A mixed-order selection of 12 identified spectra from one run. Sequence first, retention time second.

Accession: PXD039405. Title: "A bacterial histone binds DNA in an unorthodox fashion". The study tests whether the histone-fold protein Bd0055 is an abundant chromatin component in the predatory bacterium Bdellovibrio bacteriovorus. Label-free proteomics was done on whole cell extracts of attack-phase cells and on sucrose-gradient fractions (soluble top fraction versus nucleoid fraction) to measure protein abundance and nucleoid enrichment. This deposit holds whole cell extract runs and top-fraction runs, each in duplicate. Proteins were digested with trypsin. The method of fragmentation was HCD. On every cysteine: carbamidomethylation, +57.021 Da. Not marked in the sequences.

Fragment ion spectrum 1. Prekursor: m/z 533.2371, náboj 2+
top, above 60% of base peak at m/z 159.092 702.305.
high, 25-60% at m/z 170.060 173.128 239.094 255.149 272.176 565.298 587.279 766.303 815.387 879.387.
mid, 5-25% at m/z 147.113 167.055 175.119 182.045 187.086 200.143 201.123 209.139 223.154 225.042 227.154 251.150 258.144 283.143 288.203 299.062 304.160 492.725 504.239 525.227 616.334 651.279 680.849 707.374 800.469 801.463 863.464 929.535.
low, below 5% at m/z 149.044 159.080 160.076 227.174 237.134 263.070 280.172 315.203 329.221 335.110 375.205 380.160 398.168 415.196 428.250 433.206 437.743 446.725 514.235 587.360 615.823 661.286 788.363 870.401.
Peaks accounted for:
| m/z | ion |
|---|---|
| 175.119 | y_1 +R |
| 304.160 | y_2 +E |
| 433.206 | y_3 +E |
| 504.239 | y_4 +A |
| 651.279 | y_5 +M[+15.9949] |
| 766.303 | y_6 +D |
| 879.387 | y_7 +L |
| 415.196 | b_3 +WLD |
| 587.279 | y_5-CH4SO |
| 702.305 | y_6-CH4SO |
| 815.387 | y_7-CH4SO |
| 272.176 | a_2 |
| 159.092 | imm. W |
Call: WLDM[+15.9949]AEER, near certain
Probably co-isolated: SLGVAAPGTYK, charge 2, m/z 532.29; its peaks: y_1 147.113, b_2 201.123, b_3 258.144, b_5 428.250, y_5 565.298, y_7 707.374, y_9 863.464
Eluted at 66.4 min

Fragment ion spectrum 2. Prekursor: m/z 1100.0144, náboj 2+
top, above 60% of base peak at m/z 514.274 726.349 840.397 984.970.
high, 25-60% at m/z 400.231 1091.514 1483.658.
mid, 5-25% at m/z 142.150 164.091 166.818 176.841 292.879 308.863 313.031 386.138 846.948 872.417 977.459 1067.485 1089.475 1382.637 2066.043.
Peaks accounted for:
| m/z | ion |
|---|---|
| 400.231 | y_3 +PQR |
| 514.274 | y_4 +N |
| 726.349 | y_6 +PD |
| 840.397 | y_7 +N |
| 977.459 | y_8 +H |
| 1382.637 | y_11 +NQY |
| 1483.658 | y_12 +T |
| 872.417 | y_14^2+ +FL |
| 984.970 | y_17^2+ +PGA |
| 1091.514 | prec-NH3^2+ |
Call: ETPGAFLTNQYHNPDNPQR, near certain
Eluted at 82.2 min

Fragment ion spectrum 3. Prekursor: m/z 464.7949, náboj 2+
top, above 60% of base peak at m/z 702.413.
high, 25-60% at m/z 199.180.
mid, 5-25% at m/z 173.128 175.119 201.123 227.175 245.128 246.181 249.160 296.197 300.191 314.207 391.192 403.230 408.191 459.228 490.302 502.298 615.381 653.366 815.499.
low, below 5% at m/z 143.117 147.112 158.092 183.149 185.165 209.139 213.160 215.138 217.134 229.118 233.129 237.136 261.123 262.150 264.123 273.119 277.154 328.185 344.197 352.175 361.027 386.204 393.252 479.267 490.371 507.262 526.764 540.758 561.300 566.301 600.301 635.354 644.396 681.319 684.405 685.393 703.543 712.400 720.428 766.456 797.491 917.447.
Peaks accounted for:
| m/z | ion |
|---|---|
| 175.119 | y_1 +R |
| 403.230 | y_3 +ID |
| 502.298 | y_4 +V |
| 615.381 | y_5 +L |
| 702.413 | y_6 +S |
| 815.499 | y_7 +L |
| 227.175 | b_2 +IL |
| 314.207 | b_3 +S |
| 158.092 | y_1-NH3 |
| 273.119 | y_2-NH3 |
| 386.204 | y_3-NH3 |
| 684.405 | y_6-H2O |
| 685.393 | y_6-NH3 |
| 797.491 | y_7-H2O |
| 296.197 | b_3-H2O |
| 199.180 | a_2 |
| 173.128 | int LS-CO |
| 185.165 | int LV-CO |
| 201.123 | int LS |
| 213.160 | int LV |
| 229.118 | int ID |
| 300.191 | int SLV |
| 328.185 | int VID |
Call: ILSLVIDR, near certain
Eluted at 101.5 min

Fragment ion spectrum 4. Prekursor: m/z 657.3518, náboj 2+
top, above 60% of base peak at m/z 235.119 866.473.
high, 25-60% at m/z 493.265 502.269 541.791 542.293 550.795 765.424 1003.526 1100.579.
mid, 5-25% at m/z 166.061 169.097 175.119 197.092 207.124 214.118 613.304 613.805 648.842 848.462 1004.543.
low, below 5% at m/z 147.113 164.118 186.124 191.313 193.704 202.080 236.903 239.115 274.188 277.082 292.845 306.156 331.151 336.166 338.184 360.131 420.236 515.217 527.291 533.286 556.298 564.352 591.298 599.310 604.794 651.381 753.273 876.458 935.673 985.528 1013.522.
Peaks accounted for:
| m/z | ion |
|---|---|
| 175.119 | y_1 +R |
| 338.184 | y_2 +Y |
| 564.352 | y_4 +LI |
| 651.381 | y_5 +S |
| 765.424 | y_6 +N |
| 866.473 | y_7 +T |
| 1003.526 | y_8 +H |
| 502.269 | y_8^2+ |
| 1100.579 | y_9 +P |
| 550.795 | y_9^2+ |
| 214.118 | b_2 +VN |
| 848.462 | y_7-H2O |
| 985.528 | y_8-H2O |
| 493.265 | y_8-H2O^2+ |
| 541.791 | y_9-H2O^2+ |
| 599.310 | y_10-NH3^2+ |
| 197.092 | b_2-NH3 |
| 186.124 | a_2 |
| 648.842 | prec-NH3^2+ |
| 202.080 | int NS |
| 207.124 | int PH-CO |
| 235.119 | int PH |
| 239.115 | int HT |
| 336.166 | int PHT |
| 542.293 | y_9-H2O^2+ 13C |
Call: VNPHTNSLIYR, near certain
Eluted at 53.1 min

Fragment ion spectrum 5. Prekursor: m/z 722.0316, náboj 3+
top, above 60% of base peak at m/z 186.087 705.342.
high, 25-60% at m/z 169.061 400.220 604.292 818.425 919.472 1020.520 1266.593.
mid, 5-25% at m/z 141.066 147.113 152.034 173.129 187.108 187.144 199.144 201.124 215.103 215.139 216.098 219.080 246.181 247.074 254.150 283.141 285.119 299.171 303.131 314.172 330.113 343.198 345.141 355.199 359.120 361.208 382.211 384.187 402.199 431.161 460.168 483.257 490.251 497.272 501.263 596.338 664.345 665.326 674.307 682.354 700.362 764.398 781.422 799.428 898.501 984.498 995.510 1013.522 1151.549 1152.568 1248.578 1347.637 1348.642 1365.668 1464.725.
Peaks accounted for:
| m/z | ion |
|---|---|
| 147.113 | y_1 +K |
| 246.181 | y_2 +V |
| 361.208 | y_3 +D |
| 490.251 | y_4 +E |
| 604.292 | y_5 +N |
| 705.342 | y_6 +T |
| 818.425 | y_7 +I |
| 919.472 | y_8 +T |
| 1020.520 | y_9 +T |
| 1266.593 | y_11 +DM |
| 1365.668 | y_12 +V |
| 1464.725 | y_13 +V |
| 186.087 | b_2 +GQ |
| 299.171 | b_3 +L |
| 400.220 | b_4 +T |
| 700.362 | b_8 |
| 799.428 | b_9 +V |
| 898.501 | b_10 +V |
| 1013.522 | b_11 +D |
| 343.198 | y_3-H2O |
| 1248.578 | y_11-H2O |
| 1347.637 | y_12-H2O |
| 169.061 | b_2-NH3 |
| 382.211 | b_4-H2O |
| 682.354 | b_8-H2O |
| 781.422 | b_9-H2O |
| 995.510 | b_11-H2O |
| 187.108 | int SV |
| 187.144 | int LT-CO |
| 199.144 | int VV |
| 215.103 | int VD |
| 215.139 | int LT |
| 216.098 | int TN |
| 219.080 | int DM-CO |
| 247.074 | int DM |
| 303.131 | int TGGS |
| 314.172 | int VVD |
| 345.141 | int TNE |
| 359.120 | int NED |
| 460.168 | int TNED |
| 1348.642 | y_12-H2O 13C |
Call: GQLTGGSVVVDMTTITNEDVK, near certain
Eluted at 122.2 min

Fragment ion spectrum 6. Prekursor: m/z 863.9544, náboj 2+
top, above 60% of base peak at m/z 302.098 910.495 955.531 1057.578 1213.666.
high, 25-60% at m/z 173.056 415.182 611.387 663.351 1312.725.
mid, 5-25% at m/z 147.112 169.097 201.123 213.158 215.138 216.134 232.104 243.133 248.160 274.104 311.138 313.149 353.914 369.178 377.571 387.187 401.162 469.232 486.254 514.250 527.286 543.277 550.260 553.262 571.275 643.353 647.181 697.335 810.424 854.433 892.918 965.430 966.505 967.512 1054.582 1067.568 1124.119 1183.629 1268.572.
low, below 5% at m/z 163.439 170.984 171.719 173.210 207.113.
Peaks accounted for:
| m/z | ion |
|---|---|
| 147.112 | y_1 +K |
| 248.160 | y_2 +T |
| 611.387 | y_5 +HLI |
| 910.495 | y_8 +PSD |
| 1057.578 | y_9 +F |
| 1213.666 | y_11 +GV |
| 1312.725 | y_12 +V |
| 173.056 | b_2 +GD |
| 302.098 | b_3 +E |
| 415.182 | b_4 +I |
| 514.250 | b_5 +V |
| 571.275 | b_6 +G |
| 553.262 | b_6-H2O |
| 274.104 | a_3 |
| 387.187 | a_4 |
| 486.254 | a_5 |
| 543.277 | a_6 |
| 213.158 | int IV |
| 215.138 | int IT |
| 243.133 | int EI |
| 550.260 | int PSDHL |
| 663.351 | int PSDHLI |
Call: GDEIVGVFPSDHLITK, near certain
Eluted at 108.0 min

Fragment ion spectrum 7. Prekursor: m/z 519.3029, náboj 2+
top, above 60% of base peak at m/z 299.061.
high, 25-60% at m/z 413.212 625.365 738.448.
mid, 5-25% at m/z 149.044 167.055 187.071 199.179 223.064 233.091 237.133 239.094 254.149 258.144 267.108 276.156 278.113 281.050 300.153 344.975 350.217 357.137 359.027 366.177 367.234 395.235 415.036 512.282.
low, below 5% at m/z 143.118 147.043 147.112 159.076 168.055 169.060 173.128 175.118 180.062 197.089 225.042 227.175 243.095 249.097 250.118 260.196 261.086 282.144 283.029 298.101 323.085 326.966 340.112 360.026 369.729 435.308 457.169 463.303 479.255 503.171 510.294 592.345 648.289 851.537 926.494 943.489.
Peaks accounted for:
| m/z | ion |
|---|---|
| 147.112 | y_1 +K |
| 276.156 | y_2 +E |
| 413.212 | y_3 +H |
| 512.282 | y_4 +V |
| 625.365 | y_5 +L |
| 738.448 | y_6 +L |
| 369.729 | y_6^2+ |
| 851.537 | y_7 +I |
| 187.071 | b_2 +EG |
| 300.153 | b_3 +I |
| 258.144 | y_2-H2O |
| 169.060 | b_2-H2O |
| 282.144 | b_3-H2O |
| 159.076 | a_2 |
| 510.294 | prec-H2O^2+ |
| 350.217 | int LVH |
| 366.177 | int VHE |
| 463.303 | int LLVH |
Call: EGILLVHEK, near certain
Eluted at 61.5 min

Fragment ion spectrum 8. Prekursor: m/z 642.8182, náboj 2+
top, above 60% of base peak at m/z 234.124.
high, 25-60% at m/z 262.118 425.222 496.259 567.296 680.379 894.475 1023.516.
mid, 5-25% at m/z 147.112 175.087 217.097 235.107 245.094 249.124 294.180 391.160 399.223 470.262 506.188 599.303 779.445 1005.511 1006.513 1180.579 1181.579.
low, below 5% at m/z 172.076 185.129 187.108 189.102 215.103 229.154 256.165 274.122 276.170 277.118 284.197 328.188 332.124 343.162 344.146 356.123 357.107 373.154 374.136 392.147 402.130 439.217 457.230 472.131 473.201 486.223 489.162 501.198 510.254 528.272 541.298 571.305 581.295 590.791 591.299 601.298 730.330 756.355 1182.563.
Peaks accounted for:
| m/z | ion |
|---|---|
| 147.112 | y_1 +K |
| 294.180 | y_2 +F |
| 425.222 | y_3 +M |
| 496.259 | y_4 +A |
| 567.296 | y_5 +A |
| 680.379 | y_6 +L |
| 779.445 | y_7 +V |
| 894.475 | y_8 +D |
| 1023.516 | y_9 +E |
| 262.118 | b_2 +NF |
| 391.160 | b_3 +E |
| 506.188 | b_4 +D |
| 276.170 | y_2-H2O |
| 1005.511 | y_9-H2O |
| 245.094 | b_2-NH3 |
| 373.154 | b_3-H2O |
| 374.136 | b_3-NH3 |
| 489.162 | b_4-NH3 |
| 234.124 | a_2 |
| 185.129 | int LA |
| 187.108 | int DV-CO |
| 215.103 | int DV |
| 249.124 | int FE-CO |
| 256.165 | int LAA |
| 274.122 | int AAM |
| 277.118 | int FE |
| 284.197 | int VLA |
| 328.188 | int DVL |
| 344.146 | int EDV |
| 392.147 | int FED |
| 399.223 | int DVLA |
| 457.230 | int EDVL |
| 1006.513 | y_9-H2O 13C |
Call: NFEDVLAAMFK, near certain
Eluted at 141.6 min

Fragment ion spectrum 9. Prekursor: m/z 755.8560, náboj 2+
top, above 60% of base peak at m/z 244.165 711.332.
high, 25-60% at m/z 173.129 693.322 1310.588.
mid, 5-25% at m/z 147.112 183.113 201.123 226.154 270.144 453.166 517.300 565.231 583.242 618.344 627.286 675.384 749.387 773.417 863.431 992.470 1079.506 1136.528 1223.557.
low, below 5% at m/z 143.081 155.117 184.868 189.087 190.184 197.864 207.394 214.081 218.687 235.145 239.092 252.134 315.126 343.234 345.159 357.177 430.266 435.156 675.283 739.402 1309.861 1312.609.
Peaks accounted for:
| m/z | ion |
|---|---|
| 147.112 | y_1 +K |
| 244.165 | y_2 +P |
| 343.234 | y_3 +V |
| 430.266 | y_4 +S |
| 517.300 | y_5 +S |
| 618.344 | y_6 +T |
| 749.387 | y_7 +M |
| 863.431 | y_8 +N |
| 992.470 | y_9 +E |
| 1079.506 | y_10 +S |
| 1136.528 | y_11 +G |
| 1223.557 | y_12 +S |
| 1310.588 | y_13 +S |
| 201.123 | b_2 +VT |
| 226.154 | y_2-H2O |
| 183.113 | b_2-H2O |
| 270.144 | b_3-H2O |
| 357.177 | b_4-H2O |
| 173.129 | a_2 |
| 189.087 | int TS |
Call: VTSSGSENMTSSVPK, near certain
Eluted at 52.4 min

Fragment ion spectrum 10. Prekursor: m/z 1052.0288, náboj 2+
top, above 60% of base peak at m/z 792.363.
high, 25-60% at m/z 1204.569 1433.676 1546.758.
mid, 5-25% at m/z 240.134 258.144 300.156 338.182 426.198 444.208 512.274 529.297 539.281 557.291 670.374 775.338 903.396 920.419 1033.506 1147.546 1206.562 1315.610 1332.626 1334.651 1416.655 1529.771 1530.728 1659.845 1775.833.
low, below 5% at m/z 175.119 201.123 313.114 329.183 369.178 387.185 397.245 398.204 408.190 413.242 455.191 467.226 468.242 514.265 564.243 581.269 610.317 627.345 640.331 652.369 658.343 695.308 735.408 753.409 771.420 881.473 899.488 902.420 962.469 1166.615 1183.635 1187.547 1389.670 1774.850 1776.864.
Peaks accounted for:
| m/z | ion |
|---|---|
| 175.119 | y_1 +R |
| 338.182 | y_2 +Y |
| 467.226 | y_3 +E |
| 581.269 | y_4 +N |
| 695.308 | y_5 +N |
| 792.363 | y_6 +P |
| 920.419 | y_7 +Q |
| 1033.506 | y_8 +L |
| 1147.546 | y_9 +N |
| 1204.569 | y_10 +G |
| 1332.626 | y_11 +Q |
| 1433.676 | y_12 +T |
| 1546.758 | y_13 +L |
| 1659.845 | y_14 +I |
| 258.144 | b_3 +GSL |
| 329.183 | b_4 +A |
| 444.208 | b_5 +D |
| 557.291 | b_6 +I |
| 670.374 | b_7 +L |
| 771.420 | b_8 +T |
| 899.488 | b_9 +Q |
| 1183.635 | b_12 +GNL |
| 564.243 | y_4-NH3 |
| 775.338 | y_6-NH3 |
| 903.396 | y_7-NH3 |
| 1187.547 | y_10-NH3 |
| 1315.610 | y_11-NH3 |
| 1416.655 | y_12-NH3 |
| 240.134 | b_3-H2O |
| 426.198 | b_5-H2O |
| 539.281 | b_6-H2O |
| 652.369 | b_7-H2O |
| 753.409 | b_8-H2O |
| 881.473 | b_9-H2O |
| 529.297 | a_6 |
| 201.123 | int SL |
| 300.156 | int LAD |
| 387.185 | int SLAD |
| 413.242 | int LADI |
| 455.191 | int PNNE |
Call: GSLADILTQGNLQPNNEYR, near certain
Eluted at 124.3 min

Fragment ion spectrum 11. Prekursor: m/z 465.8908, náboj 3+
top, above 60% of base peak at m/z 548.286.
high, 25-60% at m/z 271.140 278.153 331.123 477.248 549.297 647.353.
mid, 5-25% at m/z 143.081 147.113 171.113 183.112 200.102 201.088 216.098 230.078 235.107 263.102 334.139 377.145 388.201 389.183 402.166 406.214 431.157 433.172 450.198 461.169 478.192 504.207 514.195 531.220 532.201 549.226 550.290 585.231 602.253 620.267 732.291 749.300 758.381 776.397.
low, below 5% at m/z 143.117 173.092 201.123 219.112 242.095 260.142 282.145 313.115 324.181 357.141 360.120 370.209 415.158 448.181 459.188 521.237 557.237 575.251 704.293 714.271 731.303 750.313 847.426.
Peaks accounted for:
| m/z | ion |
|---|---|
| 147.113 | y_1 +K |
| 278.153 | y_2 +M |
| 406.214 | y_3 +Q |
| 477.248 | y_4 +A |
| 548.286 | y_5 +A |
| 647.353 | y_6 +V |
| 324.181 | y_6^2+ |
| 776.397 | y_7 +E |
| 847.426 | y_8 +A |
| 216.098 | b_2 +TN |
| 331.123 | b_3 +D |
| 478.192 | b_4 +F |
| 549.226 | b_5 +A |
| 620.267 | b_6 +A |
| 260.142 | y_2-H2O |
| 388.201 | y_3-H2O |
| 389.183 | y_3-NH3 |
| 758.381 | y_7-H2O |
| 313.115 | b_3-H2O |
| 461.169 | b_4-NH3 |
| 531.220 | b_5-H2O |
| 532.201 | b_5-NH3 |
| 602.253 | b_6-H2O |
| 731.303 | b_7-H2O |
| 450.198 | a_4 |
| 521.237 | a_5 |
| 143.081 | int AA |
| 143.117 | int VA-CO |
| 171.113 | int VA |
| 173.092 | int AE-CO |
| 200.102 | int AQ |
| 201.088 | int AE |
| 219.112 | int FA |
| 230.078 | int ND |
| 235.107 | int DF-CO |
| 263.102 | int DF |
| 271.140 | int AAQ |
| 334.139 | int DFA |
| 370.209 | int VAAQ |
| 377.145 | int NDF |
| 448.181 | int NDFA |
Call: TNDFAAEVAAQMK, near certain
Eluted at 107.7 min

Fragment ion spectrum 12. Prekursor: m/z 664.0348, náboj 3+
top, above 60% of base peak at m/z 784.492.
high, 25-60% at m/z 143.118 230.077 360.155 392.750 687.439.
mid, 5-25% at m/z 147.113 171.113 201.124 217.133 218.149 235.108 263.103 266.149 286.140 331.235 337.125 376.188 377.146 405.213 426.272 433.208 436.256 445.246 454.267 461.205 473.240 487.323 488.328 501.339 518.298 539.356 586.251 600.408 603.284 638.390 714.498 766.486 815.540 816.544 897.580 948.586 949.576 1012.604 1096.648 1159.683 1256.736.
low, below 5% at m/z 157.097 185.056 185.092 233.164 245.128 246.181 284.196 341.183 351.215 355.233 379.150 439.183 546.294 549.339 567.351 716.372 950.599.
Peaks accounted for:
| m/z | ion |
|---|---|
| 147.113 | y_1 +K |
| 218.149 | y_2 +A |
| 331.235 | y_3 +L |
| 501.339 | y_5 +GL |
| 600.408 | y_6 +V |
| 687.439 | y_7 +S |
| 784.492 | y_8 +P |
| 392.750 | y_8^2+ |
| 897.580 | y_9 +I |
| 1012.604 | y_10 +D |
| 1159.683 | y_11 +F |
| 1256.736 | y_12 +P |
| 171.113 | b_2 +GI |
| 286.140 | b_3 +D |
| 433.208 | b_4 +F |
| 546.294 | b_5 +L |
| 201.124 | y_2-NH3 |
| 766.486 | y_8-H2O |
| 143.118 | a_2 |
| 405.213 | a_4 |
| 518.298 | a_5 |
| 157.097 | int VG |
| 185.092 | int PS |
| 217.133 | int PF-CO |
| 235.108 | int DF-CO |
| 245.128 | int PF |
| 263.103 | int DF |
| 284.196 | int GLL |
| 341.183 | int PSVG |
| 355.233 | int GLLA |
| 360.155 | int PFD |
| 376.188 | int IDF |
| 454.267 | int PSVGL |
| 461.205 | int TPFD |
| 473.240 | int PFDI |
| 567.351 | int PSVGLL |
Call: GIDFLSTPFDIPSVGLLAK, near certain
Eluted at 142.1 min